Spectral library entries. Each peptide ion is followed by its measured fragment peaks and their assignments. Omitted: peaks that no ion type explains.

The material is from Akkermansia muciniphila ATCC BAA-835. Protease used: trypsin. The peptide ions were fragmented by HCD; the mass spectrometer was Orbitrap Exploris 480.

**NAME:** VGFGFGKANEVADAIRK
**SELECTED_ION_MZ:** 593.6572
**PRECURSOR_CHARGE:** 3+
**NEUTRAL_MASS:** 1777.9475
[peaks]
* mz=673.399 intensity=100 annotation=y6
* mz=840.447 intensity=92 annotation=y16^2
* mz=120.081 intensity=89 annotation=F immonium
* mz=738.402 intensity=84 annotation=y14^2
* mz=602.362 intensity=43 annotation=y5
* mz=1086.591 intensity=37 annotation=y10
* mz=636.357 intensity=36 annotation=y12^2
* mz=487.334 intensity=35 annotation=y4
* mz=811.936 intensity=32 annotation=y15^2
* mz=1007.494 intensity=28 annotation=b10
* mz=772.468 intensity=27 annotation=y7
* mz=709.891 intensity=24 annotation=y13^2
* mz=129.102 intensity=23 annotation=a2
* mz=1015.552 intensity=20 annotation=y9
* mz=157.097 intensity=18 annotation=b2
* mz=541.627 intensity=15 annotation=y15^3
* mz=186.123 intensity=14 annotation=internal GK
* mz=177.102 intensity=13 annotation=internal GF-CO
* mz=729.888 intensity=12 annotation=y14-NH3^2
* mz=831.936 intensity=12 annotation=y16-NH3^2
* mz=607.846 intensity=12 annotation=y11^2
* mz=337.202 intensity=11 annotation=y6^2
* mz=205.097 intensity=11 annotation=internal GF
* mz=262.118 intensity=10 annotation=internal GFG
* mz=504.249 intensity=9 annotation=b10^2
* mz=901.511 intensity=9 annotation=y8
* mz=803.417 intensity=8 annotation=y15-NH3^2
* mz=416.297 intensity=8 annotation=y3
* mz=831.439 intensity=7 annotation=y16-H2O^2
* mz=560.632 intensity=7 annotation=y16^3
* mz=878.444 intensity=7 annotation=b9
* mz=1271.698 intensity=7 annotation=y12
END
Confidence: 99%

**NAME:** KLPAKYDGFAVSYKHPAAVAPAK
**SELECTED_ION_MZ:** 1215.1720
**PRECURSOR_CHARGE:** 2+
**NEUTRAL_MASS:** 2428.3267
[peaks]
* mz=1094.590 intensity=100 annotation=y21^2
* mz=724.435 intensity=60 annotation=y8
* mz=1058.080 intensity=51 annotation=b20^2
* mz=816.460 intensity=40 annotation=b7
* mz=1206.676 intensity=40 annotation=prec-H2O^2 isotope
* mz=315.202 intensity=39 annotation=y3
* mz=386.239 intensity=36 annotation=y4
* mz=1151.623 intensity=34 annotation=y22^2 isotope
* mz=297.192 intensity=29 annotation=y3-H2O
* mz=861.493 intensity=24 annotation=y9
* mz=129.102 intensity=23 annotation=y1-H2O
* mz=1613.884 intensity=22 annotation=y16
* mz=1239.683 intensity=22 annotation=y12
* mz=1190.660 intensity=18 annotation=b11
* mz=1022.554 intensity=18 annotation=b19^2
* mz=1151.130 intensity=18 annotation=y22^2
* mz=1206.172 intensity=17 annotation=prec-H2O^2
* mz=1142.618 intensity=16 annotation=y22-NH3^2
* mz=538.370 intensity=15 annotation=b5
* mz=575.281 intensity=15 annotation=internal PAKYD
* mz=1409.787 intensity=13 annotation=y14
* mz=1020.549 intensity=11 annotation=b9
* mz=1338.755 intensity=10 annotation=y13
* mz=485.307 intensity=10 annotation=y5
* mz=1091.591 intensity=9 annotation=b10
* mz=556.342 intensity=9 annotation=y6
* mz=1086.070 intensity=9 annotation=y21-NH3^2
* mz=989.590 intensity=9 annotation=y10
* mz=1687.899 intensity=9 annotation=b15-H2O
* mz=1705.908 intensity=8 annotation=b15
END
Confidence: 99%

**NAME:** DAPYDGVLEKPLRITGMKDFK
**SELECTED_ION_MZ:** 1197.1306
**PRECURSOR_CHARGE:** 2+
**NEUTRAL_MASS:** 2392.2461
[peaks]
* mz=1140.120 intensity=100 annotation=y20^2 isotope
* mz=1188.629 intensity=87 annotation=prec-NH3^2
* mz=916.528 intensity=83 annotation=y16^2
* mz=1139.618 intensity=56 annotation=y20^2
* mz=1050.551 intensity=49 annotation=b19^2
* mz=1104.107 intensity=40 annotation=y19^2
* mz=1305.732 intensity=33 annotation=y11
* mz=1188.132 intensity=33 annotation=prec-H2O^2
* mz=993.529 intensity=22 annotation=b18^2 isotope
* mz=376.150 intensity=18 annotation=internal PYD
* mz=294.181 intensity=17 annotation=y2
* mz=993.030 intensity=16 annotation=b18^2
* mz=1433.831 intensity=15 annotation=y12
* mz=1124.089 intensity=15 annotation=b20^2
* mz=718.301 intensity=14 annotation=b7
* mz=409.208 intensity=14 annotation=y3
* mz=1095.593 intensity=13 annotation=y9
* mz=1042.037 intensity=11 annotation=b19-NH3^2
* mz=725.365 intensity=10 annotation=y6
* mz=537.303 intensity=9 annotation=y4
* mz=1562.859 intensity=9 annotation=y13
* mz=960.430 intensity=8 annotation=b9
* mz=1675.966 intensity=7 annotation=y14
* mz=129.102 intensity=7 annotation=y1-H2O
* mz=1041.550 intensity=7 annotation=b19-H2O^2
* mz=831.385 intensity=7 annotation=b8
* mz=619.234 intensity=7 annotation=b6
END
Confidence: 99%